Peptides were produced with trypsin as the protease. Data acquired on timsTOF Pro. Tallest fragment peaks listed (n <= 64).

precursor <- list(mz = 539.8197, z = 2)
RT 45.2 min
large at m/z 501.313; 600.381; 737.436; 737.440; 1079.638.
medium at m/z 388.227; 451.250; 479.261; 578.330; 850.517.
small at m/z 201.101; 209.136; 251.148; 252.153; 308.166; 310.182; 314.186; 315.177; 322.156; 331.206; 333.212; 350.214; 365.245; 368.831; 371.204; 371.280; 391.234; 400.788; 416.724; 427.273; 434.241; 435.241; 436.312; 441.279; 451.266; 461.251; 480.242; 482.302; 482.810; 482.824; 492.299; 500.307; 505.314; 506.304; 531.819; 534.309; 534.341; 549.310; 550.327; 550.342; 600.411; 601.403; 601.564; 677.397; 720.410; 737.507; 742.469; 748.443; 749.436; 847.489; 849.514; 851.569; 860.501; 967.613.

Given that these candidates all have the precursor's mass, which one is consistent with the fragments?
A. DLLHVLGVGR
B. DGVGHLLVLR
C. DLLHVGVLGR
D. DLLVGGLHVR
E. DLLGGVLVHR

A fits best. Looking at matched b and y ions, we get 11 for A, 1 for B, 8 for C, 4 for D and 3 for E.

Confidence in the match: 99%
Ions assigned: 251.148: internal LH | 314.186: y3-NH3 | 331.206: y3 | 350.214: internal LHV | 371.204: y4-NH3 | 388.227: y4 | 451.266: a4 | 461.251: b4-H2O | 479.261: b4 | 482.302: y9++ | 501.313: y5 | 578.330: b5 | 600.381: y6 | 720.410: y7-NH3 | 737.440: y7 | 748.443: b7 | 847.489: b8 | 850.517: y8